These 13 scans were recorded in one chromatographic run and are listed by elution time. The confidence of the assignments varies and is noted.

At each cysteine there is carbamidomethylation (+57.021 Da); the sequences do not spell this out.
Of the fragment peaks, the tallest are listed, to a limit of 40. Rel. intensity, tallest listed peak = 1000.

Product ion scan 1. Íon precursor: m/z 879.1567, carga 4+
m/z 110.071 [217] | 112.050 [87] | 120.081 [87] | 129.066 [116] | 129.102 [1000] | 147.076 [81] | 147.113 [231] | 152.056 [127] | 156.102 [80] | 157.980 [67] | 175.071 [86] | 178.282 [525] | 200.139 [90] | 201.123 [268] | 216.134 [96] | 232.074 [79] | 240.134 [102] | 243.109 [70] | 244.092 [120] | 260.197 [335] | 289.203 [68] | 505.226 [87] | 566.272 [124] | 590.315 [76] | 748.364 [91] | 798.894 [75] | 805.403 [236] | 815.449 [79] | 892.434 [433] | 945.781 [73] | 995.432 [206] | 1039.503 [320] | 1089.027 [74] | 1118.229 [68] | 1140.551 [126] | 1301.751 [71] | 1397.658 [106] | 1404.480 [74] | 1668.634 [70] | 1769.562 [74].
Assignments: 147.113 -> y1 +K | 260.197 -> y2 +I | 590.315 -> y5 +SQD | 805.403 -> y8 +GGT | 892.434 -> y9 +S | 1039.503 -> y10 +F | 1140.551 -> y11 +T | 1397.658 -> y13 +EQ | 798.894 -> y15++ +AK | 175.071 -> b2 +SS | 505.226 -> b5 +SKD | 748.364 -> b7 +SR | 566.272 -> b11++ | 129.102 -> y1-H2O | 244.092 -> b3-H2O | 147.076 -> a2 | 129.066 -> internal AG | 200.139 -> internal AK | 216.134 -> internal SK | 243.109 -> internal NQ | 120.081 -> immonium F
Suggested sequence: SSSKDSRPSQAAGDNQGDEAKEQTFSGGTSQDIK
Probability: 90%
Other possibilities: -
PTMs: none | Organism: Mus musculus | Stretches of unproven order: S3-D5, S6-R7, P8-A11, A12-E19, A20-K21, E22-Q23, G27-T29, S30-D32

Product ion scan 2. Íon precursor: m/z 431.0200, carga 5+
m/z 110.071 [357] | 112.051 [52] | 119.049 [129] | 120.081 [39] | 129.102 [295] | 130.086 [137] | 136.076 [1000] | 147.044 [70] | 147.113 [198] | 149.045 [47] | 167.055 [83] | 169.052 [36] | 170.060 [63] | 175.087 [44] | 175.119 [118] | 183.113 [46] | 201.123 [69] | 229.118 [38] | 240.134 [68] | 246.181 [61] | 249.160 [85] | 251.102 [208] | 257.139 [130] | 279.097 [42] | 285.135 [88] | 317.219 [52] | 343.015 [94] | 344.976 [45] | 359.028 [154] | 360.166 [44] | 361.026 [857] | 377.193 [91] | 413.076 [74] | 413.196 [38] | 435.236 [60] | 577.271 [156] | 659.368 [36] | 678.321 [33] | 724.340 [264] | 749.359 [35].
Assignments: 147.113 -> y1 +K | 246.181 -> y2 +V | 317.219 -> y3 +A | 659.368 -> y6 +DVQ | 129.102 -> y1-H2O | 130.086 -> y1-NH3 | 249.160 -> a2 | 110.071 -> immonium H | 136.076 -> immonium Y
Suggested sequence: YLDYEKQHGTEKDVQAVK
Probability: 60%
Other possibilities: something else - 40%

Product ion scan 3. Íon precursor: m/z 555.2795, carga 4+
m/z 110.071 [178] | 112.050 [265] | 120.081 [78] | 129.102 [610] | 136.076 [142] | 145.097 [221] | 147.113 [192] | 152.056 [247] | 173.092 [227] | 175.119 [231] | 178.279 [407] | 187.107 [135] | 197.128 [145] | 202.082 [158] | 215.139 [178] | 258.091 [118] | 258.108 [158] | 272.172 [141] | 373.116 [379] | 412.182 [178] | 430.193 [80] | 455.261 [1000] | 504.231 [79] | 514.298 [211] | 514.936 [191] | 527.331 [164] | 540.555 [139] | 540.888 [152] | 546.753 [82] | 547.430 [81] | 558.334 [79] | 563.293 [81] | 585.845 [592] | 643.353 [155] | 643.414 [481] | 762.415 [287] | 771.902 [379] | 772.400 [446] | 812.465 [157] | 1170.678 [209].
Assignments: 147.113 -> y1 +K | 643.414 -> y6 | 1170.678 -> y11 | 585.845 -> y11++ | 643.353 -> y12++ +D | 771.902 -> y14++ +PC | 514.936 -> y14+++ | 173.092 -> b2 +TA | 129.102 -> y1-H2O | 430.193 -> b5-H2O | 145.097 -> a2 | 373.116 -> internal DPC | 772.400 -> y14++ M+1
Suggested sequence: TASSTLDPCDPSSQKPAISKK
Probability: 90%
Other possibilities: -
PTMs: only the fixed ones | Organism: Mus musculus | Stretches of unproven order: T1-A2, S3-D7, P8-C9, P11-K15, P16-K20

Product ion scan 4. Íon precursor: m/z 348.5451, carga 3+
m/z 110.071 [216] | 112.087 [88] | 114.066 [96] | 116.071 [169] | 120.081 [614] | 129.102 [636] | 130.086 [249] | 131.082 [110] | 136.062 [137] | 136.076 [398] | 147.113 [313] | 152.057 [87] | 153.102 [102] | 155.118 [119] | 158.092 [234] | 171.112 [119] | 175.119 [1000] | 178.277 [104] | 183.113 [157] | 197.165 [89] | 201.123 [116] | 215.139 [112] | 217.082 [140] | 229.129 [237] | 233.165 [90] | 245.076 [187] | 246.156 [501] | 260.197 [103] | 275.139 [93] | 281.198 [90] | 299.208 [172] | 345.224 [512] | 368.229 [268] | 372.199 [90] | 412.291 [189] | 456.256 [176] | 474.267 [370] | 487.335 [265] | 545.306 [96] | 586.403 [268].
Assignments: 175.119 -> y1 +R | 246.156 -> y2 +A | 345.224 -> y3 +V | 474.267 -> y4 +E | 545.306 -> y5 +A | 299.208 -> b3 +KGL | 412.291 -> b4 +L | 158.092 -> y1-NH3 | 229.129 -> y2-NH3 | 456.256 -> y4-H2O | 281.198 -> b3-H2O | 112.087 -> immonium R-NH3
Suggested sequence: KGLLSAEVAR
Probability: 99%
Other possibilities: -
PTMs: none | Organism: Mus musculus | Stretches of unproven order: K1-L3

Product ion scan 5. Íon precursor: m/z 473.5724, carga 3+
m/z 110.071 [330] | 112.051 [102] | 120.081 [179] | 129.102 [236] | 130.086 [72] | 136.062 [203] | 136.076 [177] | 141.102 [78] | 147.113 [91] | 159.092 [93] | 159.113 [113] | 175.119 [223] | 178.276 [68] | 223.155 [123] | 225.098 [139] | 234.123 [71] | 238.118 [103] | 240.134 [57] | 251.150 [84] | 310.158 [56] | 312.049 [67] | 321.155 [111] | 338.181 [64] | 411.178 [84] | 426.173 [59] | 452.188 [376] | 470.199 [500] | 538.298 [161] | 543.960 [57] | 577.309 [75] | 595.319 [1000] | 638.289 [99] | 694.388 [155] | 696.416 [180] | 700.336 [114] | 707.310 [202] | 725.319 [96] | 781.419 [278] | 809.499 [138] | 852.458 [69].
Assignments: 175.119 -> y1 +R | 338.181 -> y2 +Y | 538.298 -> y4 +SL | 595.319 -> y5 +G | 694.388 -> y6 +V | 781.419 -> y7 +S | 852.458 -> y8 +A | 225.098 -> b2 +HS | 470.199 -> b5 +SGT | 638.289 -> b7 +PA | 725.319 -> b8 +S | 321.155 -> y2-NH3 | 577.309 -> y5-H2O | 452.188 -> b5-H2O | 707.310 -> b8-H2O | 110.071 -> immonium H | 136.076 -> immonium Y
Suggested sequence: HSSGTPASVGSLYR
Probability: 99%
Other possibilities: -
PTMs: none | Stretches of unproven order: H1-S2, S3-T5, S11-L12

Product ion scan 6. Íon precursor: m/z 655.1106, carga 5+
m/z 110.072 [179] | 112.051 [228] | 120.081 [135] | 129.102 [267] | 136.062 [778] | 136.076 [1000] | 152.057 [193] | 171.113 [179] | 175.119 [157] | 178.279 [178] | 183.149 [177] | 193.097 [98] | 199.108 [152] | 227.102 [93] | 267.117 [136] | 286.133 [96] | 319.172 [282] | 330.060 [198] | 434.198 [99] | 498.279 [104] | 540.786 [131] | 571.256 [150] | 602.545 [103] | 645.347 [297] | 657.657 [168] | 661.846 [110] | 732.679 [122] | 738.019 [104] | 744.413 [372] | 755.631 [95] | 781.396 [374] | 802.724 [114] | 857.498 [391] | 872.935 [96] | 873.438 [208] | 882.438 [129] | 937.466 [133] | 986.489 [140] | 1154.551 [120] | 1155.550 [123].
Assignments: 175.119 -> y1 +R | 319.172 -> y3 +GS | 434.198 -> y4 +D | 571.256 -> y5 +H | 286.133 -> y5++ | 781.396 -> y7 +PL | 882.438 -> y8 +T | 1154.551 -> y11 +GSQ | 732.679 -> y20+++ | 802.724 -> y22+++ +PL | 199.108 -> b2 +TP | 171.113 -> a2 | 110.072 -> immonium H | 136.076 -> immonium Y | 1155.550 -> y11 M+1
Suggested sequence: TPMYGSQTPLQDGSRTPHYGSQTPLHDGSR
Probability: 90%
Other possibilities: -
PTMs: none | Organism: Mus musculus | Stretches of unproven order: T1-P2, M3-T8, P9-L10, Q11-Y19, G20-Q22, P24-L25, G28-S29

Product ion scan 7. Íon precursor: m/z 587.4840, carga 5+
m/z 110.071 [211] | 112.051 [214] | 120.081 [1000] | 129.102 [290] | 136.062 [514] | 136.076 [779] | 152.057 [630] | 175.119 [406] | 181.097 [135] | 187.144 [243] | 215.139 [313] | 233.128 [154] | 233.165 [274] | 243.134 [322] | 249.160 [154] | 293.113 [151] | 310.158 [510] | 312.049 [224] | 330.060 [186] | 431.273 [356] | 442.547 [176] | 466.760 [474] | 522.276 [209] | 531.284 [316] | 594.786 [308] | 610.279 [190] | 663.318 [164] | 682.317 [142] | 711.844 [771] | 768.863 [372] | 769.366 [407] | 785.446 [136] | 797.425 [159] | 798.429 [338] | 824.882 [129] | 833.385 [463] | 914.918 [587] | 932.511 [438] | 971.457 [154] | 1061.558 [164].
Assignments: 175.119 -> y1 +R | 594.786 -> y9++ | 663.318 -> y10++ +H | 442.547 -> y10+++ | 711.844 -> y11++ +P | 768.863 -> y12++ +N | 833.385 -> y13++ +E | 914.918 -> y14++ +Y | 610.279 -> y14+++ | 971.457 -> y15++ +L | 233.165 -> a2 | 187.144 -> internal TL-CO | 215.139 -> internal TL | 293.113 -> internal YE | 110.071 -> immonium H | 120.081 -> immonium F | 136.076 -> immonium Y | 769.366 -> y12++ M+1
Suggested sequence: IFQGSFGGPTLYENPHYQSPNMHRR
Probability: 90%
Other possibilities: -
PTMs: none | Organism: Mus musculus | Stretches of unproven order: I1-T10, Y17-R24

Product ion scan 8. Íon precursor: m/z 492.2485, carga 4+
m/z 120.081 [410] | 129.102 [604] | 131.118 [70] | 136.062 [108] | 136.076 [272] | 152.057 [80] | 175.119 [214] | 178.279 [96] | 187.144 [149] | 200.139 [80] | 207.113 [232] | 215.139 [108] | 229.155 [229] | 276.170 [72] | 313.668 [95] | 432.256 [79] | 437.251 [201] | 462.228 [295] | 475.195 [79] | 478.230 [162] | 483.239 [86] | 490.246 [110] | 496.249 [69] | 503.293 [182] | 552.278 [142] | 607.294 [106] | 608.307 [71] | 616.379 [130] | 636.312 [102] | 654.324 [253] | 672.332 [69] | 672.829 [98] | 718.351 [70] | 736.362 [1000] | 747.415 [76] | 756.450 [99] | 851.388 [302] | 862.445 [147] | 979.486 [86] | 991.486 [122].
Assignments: 175.119 -> y1 +R | 437.251 -> y3 +YV | 552.278 -> y4 +D | 736.362 -> y6 +PS | 851.388 -> y7 +D | 979.486 -> y8 +K | 490.246 -> y8++ | 607.294 -> y10++ +SF | 654.324 -> b6 | 718.351 -> y6-H2O | 636.312 -> b6-H2O | 276.170 -> internal FK | 478.230 -> internal SFKD | 120.081 -> immonium F | 136.076 -> immonium Y
Suggested sequence: TKGYGFVSFKDPSDYVR
Probability: 99%
Other possibilities: -
PTMs: none | Organism: Mus musculus | Stretches of unproven order: T1-F6, S8-F9, P12-S13, Y15-V16
Another precursor seems to contribute: IQELEDMLAKER, 3+, precursor 492.26. Ions: 432.256 -> y3 | 503.293 -> y4 | 616.379 -> y5 | 747.415 -> y6 | 862.445 -> y7 | 991.486 -> y8

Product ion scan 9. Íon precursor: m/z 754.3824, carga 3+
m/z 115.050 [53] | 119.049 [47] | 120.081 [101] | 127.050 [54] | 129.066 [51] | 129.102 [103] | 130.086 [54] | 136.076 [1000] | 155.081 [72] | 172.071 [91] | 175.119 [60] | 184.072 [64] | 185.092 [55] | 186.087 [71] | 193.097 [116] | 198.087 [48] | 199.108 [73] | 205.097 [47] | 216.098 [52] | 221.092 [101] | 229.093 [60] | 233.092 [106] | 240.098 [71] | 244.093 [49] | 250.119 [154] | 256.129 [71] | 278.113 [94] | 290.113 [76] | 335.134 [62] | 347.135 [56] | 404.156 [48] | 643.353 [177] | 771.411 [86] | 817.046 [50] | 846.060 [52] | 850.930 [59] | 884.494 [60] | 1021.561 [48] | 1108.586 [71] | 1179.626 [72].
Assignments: 175.119 -> y1 +R | 643.353 -> y6 | 771.411 -> y7 +Q | 884.494 -> y8 +I | 1021.561 -> y9 +H | 1108.586 -> y10 +S | 1179.626 -> y11 +A | 850.930 -> y15++ | 185.092 -> b2-H2O | 155.081 -> internal PG | 256.129 -> internal PGT | 136.076 -> immonium Y
Suggested sequence: TTSSAIYMNLASHIQPGTVNR
Probability: 90%
Other possibilities: -
PTMs: none | Organism: Mus musculus | Stretches of unproven order: T1-I6, Y7-L10, P16-N20

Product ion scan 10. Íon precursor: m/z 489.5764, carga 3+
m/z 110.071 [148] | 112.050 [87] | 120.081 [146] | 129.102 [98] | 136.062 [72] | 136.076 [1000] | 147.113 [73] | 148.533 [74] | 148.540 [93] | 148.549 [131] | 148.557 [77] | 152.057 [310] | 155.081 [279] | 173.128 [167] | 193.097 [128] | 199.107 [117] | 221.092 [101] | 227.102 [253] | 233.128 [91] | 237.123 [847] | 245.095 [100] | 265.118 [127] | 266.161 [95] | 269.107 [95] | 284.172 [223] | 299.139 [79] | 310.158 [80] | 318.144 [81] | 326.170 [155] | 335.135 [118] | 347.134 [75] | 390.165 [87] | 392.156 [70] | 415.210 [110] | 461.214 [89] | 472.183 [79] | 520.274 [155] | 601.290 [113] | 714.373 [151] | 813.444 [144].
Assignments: 147.113 -> y1 +K | 284.172 -> y2 +H | 415.210 -> y3 +M | 601.290 -> y4 +W | 714.373 -> y5 +L | 813.444 -> y6 +V | 520.274 -> y8++ +PE | 265.118 -> b2 +TY | 129.102 -> y1-H2O | 266.161 -> y2-H2O | 237.123 -> a2 | 199.107 -> internal PE-CO | 227.102 -> internal PE | 269.107 -> internal MH | 326.170 -> internal PEV | 390.165 -> internal YPE | 110.071 -> immonium H | 136.076 -> immonium Y
Suggested sequence: TYYPEVLWMHK
Probability: 99%
Other possibilities: -
PTMs: none | Organism: Mus musculus | Stretches of unproven order: T1-Y2, P4-E5

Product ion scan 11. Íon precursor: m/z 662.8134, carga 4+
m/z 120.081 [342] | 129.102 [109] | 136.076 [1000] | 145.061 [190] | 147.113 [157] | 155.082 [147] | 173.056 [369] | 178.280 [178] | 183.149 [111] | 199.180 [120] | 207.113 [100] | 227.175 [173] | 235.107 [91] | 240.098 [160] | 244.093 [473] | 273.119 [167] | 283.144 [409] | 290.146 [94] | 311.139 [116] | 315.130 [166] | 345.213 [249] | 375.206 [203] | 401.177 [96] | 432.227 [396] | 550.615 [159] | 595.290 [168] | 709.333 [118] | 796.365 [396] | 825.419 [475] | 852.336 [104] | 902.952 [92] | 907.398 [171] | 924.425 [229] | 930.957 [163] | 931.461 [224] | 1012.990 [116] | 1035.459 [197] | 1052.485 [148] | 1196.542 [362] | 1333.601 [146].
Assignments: 147.113 -> y1 +K | 345.213 -> y3 +PT | 1196.542 -> y10 | 1333.601 -> y11 +H | 930.957 -> y16++ | 173.056 -> b2 +DG | 244.093 -> b3 +A | 315.130 -> b4 +A | 129.102 -> y1-H2O | 145.061 -> a2 | 155.082 -> internal GP | 207.113 -> internal AY-CO | 235.107 -> internal AY | 283.144 -> internal YF-CO | 311.139 -> internal YF | 120.081 -> immonium F | 136.076 -> immonium Y | 931.461 -> y16++ M+1
Suggested sequence: DGAAYFYGPIFIHPEETEHEPTK
Probability: 90%
Other possibilities: -
PTMs: none | Organism: Mus musculus | Stretches of unproven order: D1-G2, Y5-Y7, G8-I12, P14-E20, P21-T22

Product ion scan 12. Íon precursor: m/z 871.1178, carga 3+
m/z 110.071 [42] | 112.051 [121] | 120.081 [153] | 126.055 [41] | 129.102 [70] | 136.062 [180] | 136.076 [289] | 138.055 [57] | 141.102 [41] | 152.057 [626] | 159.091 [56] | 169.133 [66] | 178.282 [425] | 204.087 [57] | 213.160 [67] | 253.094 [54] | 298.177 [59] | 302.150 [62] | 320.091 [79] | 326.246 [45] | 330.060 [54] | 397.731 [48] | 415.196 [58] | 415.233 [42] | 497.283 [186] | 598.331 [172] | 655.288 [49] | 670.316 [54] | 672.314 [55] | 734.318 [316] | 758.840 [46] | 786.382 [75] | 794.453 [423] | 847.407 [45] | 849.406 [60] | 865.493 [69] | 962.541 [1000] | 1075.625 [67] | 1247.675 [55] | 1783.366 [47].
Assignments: 497.283 -> y4 | 598.331 -> y5 +T | 794.453 -> y7 +PV | 397.731 -> y7++ | 865.493 -> y8 +A | 962.541 -> y9 +P | 1075.625 -> y10 +L | 1247.675 -> y12 +GD | 415.196 -> b5 | 672.314 -> b7-H2O | 786.382 -> b8-NH3 | 298.177 -> internal PVT | 302.150 -> internal PGF | 320.091 -> internal M(+15.99)GD | 415.233 -> internal FLPG | 120.081 -> immonium F
Suggested sequence: TGANAQFLPGFLM(+15.99)GDLPAPVTPQPR
Probability: 90%
Other possibilities: -
PTMs: oxidation on M13 | Organism: Mus musculus | Stretches of unproven order: T1-A5, Q6-M13, G14-D15, P19-V20, P22-R25

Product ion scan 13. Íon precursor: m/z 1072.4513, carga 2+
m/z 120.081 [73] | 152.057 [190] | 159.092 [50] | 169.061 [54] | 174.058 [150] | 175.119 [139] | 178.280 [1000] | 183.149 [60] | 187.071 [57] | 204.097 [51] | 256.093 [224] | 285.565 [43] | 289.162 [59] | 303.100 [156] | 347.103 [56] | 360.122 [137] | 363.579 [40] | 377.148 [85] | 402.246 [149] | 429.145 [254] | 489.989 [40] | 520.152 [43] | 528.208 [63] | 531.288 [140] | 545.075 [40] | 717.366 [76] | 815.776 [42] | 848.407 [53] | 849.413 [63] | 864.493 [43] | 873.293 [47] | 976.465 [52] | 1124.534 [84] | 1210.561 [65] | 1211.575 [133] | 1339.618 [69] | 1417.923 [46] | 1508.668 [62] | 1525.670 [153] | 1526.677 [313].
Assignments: 175.119 -> y1 +R | 289.162 -> y2 +N | 402.246 -> y3 +L | 531.288 -> y4 +E | 717.366 -> y5 +W | 848.407 -> y6 +M | 976.465 -> y7 +Q | 1210.561 -> y9 +SF | 1339.618 -> y10 +E | 1525.670 -> y12 +GE | 174.058 -> b1 +(+42.01)-M | 303.100 -> b2 +E | 360.122 -> b3 +G | 520.152 -> b4 +C | 347.103 -> internal EGC | 120.081 -> immonium F | 159.092 -> immonium W
Suggested sequence: (+42.01)-MEGCVGEESFQMWELNR
Probability: 99%
Other possibilities: -
PTMs: acetylation on the N-terminus | Organism: Mus musculus | Stretches of unproven order: G6-E7, S9-F10

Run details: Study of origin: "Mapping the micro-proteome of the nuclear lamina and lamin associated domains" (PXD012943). The sample was prepared from Mus musculus. Nuclei isolated, lysed in urea, trypsin digested, biotinylated peptides enriched with anti-biotin antibody (BioSITe), C18 desalted; nanoLC-MS/MS on Orbitrap Fusion Lumos, 95 min gradient, HCD. Protease for the digest: trypsin. The fragments were produced by HCD.